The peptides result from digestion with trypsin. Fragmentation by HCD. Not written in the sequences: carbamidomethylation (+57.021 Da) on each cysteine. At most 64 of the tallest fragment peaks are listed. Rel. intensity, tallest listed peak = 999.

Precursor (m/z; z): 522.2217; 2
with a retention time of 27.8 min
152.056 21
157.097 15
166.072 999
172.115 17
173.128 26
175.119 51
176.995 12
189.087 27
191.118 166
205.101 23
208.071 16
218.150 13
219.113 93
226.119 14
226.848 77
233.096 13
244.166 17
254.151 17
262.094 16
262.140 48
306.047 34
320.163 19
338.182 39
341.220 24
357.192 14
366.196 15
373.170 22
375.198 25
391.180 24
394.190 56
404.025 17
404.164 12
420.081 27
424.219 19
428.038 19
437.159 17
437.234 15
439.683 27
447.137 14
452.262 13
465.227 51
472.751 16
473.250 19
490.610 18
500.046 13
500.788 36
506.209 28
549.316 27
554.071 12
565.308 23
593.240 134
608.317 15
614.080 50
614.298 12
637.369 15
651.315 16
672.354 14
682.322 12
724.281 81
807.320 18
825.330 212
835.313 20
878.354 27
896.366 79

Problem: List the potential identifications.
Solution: FATMSDEDK (confidence 0.99)

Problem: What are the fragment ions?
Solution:
825.330 y7
191.118 a2
593.240 y5
219.113 b2
724.281 y6
896.366 y8
262.140 y2
506.209 y4
878.354 y8-18
439.683 y8-18^2+
391.180 y3
373.170 y3-18
320.163 b3
807.320 y7-18
447.137 int(SDED)
404.164 y7-18^2+

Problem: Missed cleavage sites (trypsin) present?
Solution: No missed sites.

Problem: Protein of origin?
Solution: Mannonate dehydratase (uxuA, Q8XEG9), residues 162 to 170.